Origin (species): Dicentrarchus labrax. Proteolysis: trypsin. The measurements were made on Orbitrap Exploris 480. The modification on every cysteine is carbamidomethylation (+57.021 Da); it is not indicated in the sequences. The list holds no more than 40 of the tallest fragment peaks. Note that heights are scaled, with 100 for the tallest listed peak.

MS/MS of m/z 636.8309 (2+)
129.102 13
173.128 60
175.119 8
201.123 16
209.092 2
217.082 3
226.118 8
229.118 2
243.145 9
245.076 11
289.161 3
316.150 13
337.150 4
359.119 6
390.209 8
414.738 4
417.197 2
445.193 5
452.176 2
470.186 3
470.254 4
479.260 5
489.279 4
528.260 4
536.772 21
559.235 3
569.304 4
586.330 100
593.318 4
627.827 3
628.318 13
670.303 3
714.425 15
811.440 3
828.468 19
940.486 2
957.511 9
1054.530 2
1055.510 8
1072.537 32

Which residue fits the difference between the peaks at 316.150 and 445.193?
They sit 129.043 apart, and that matches glutamate (E) (residue mass 129.043).

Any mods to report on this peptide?
None to report.

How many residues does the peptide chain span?
11 residues long.

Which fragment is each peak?
173.128 a_2
175.119 y_1
201.123 b_2
217.082 int(DE-CO)
229.118 int(ID)
243.145 int(NK)
245.076 int(DE)
289.161 y_2
316.150 b_3
359.119 int(DEN)
390.209 y_3
414.738 y_7^2
417.197 a_4
445.193 b_4
470.254 y_8-H2O^2
479.260 y_8^2
489.279 y_4
528.260 y_9-NH3^2
536.772 y_9^2
559.235 b_5
569.304 y_5-NH3
586.330 y_5
593.318 y_10^2
627.827 prec-H2O^2
628.318 prec-NH3^2
670.303 b_6-NH3
714.425 y_6
811.440 y_7-NH3
828.468 y_7
940.486 y_8-NH3
957.511 y_8
1054.530 y_9-H2O
1055.510 y_9-NH3
1072.537 y_9

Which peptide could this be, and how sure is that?
SIDENKPVTNR 0.99

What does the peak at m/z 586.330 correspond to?
Assignment for m/z 586.330: y_5, i.e. the last 5 residues (PVTNR), charge 1+.

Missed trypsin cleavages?
No missed sites.

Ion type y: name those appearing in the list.
y1, y2, y3, y4, y5, y6, y7, y8, y9 and y10.

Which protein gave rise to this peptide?
Integrin beta (LOC127368572, A0A8P4KA38), residues 92 to 102.